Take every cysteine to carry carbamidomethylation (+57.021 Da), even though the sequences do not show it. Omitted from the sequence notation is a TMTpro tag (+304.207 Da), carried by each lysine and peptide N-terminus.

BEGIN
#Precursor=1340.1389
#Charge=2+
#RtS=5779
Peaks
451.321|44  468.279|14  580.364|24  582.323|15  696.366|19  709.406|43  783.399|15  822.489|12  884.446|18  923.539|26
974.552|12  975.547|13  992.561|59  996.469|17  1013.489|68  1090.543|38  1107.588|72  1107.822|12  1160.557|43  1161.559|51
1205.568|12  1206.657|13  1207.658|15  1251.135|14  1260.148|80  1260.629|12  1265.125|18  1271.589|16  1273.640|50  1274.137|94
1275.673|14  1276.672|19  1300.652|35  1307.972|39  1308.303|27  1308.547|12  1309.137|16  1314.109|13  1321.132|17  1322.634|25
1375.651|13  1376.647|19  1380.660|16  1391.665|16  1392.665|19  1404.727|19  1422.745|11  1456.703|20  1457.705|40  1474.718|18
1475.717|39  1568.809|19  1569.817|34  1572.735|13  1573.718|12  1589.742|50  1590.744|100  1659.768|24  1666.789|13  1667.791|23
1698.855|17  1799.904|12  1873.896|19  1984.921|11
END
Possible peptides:
1. YNNSTEFQSVDS[Phospho]TIEEK, probability 0.75
2. YNNSTEFQSVDST[Phospho]IEEK, probability 0.20
The fragments leave the site open.
Organism: Plasmodium falciparum
Interpreted peaks (best match):
ion	m/z
y1 +K	451.321
y2 +E	580.364
y3 +E	709.406
y4 +I	822.489
y5 +T	923.539
y6 +S[Phospho]	1090.543
y7 +D	1205.568
y9 +SV	1391.665
y11 +FQ	1666.789
b1 +Y	468.279
b2 +N	582.323
b3 +N	696.366
b4 +S	783.399
b5 +T	884.446
b6 +E	1013.489
b7 +F	1160.557
b9 +QS	1375.651
b10 +V	1474.718
b11 +D	1589.742
y6-H3PO4	992.561
y7-H3PO4	1107.588
y8-H3PO4	1206.657
y11-H3PO4	1568.809
b6-NH3	996.469
b8-NH3	1271.589
b10-H2O	1456.703
b7 13C	1161.559
y8-H3PO4 13C	1207.658
b9 13C	1376.647
y9 13C	1392.665
y11-H3PO4 13C	1569.817
y11 13C	1667.791

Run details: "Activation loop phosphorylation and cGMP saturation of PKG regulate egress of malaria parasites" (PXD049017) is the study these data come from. The sample material stems from Plasmodium falciparum 3D7. Conditions of this sample: strain: 3D7; material: schizonts; treatment: compound 2 for 2 h then washout for 15 min; extract: phosphopeptides (SMOAC TiO2 and Fe-NTA), high pH reversed-phase fraction; tmt mix: PKG-GFP control, pkg T695A and pkg T695E lines (rapamycin treated), 3 biological x 2 technical replicates; fraction: 4. The protease used was trypsin. The spectra come from Orbitrap Eclipse, and fragmentation was by CID.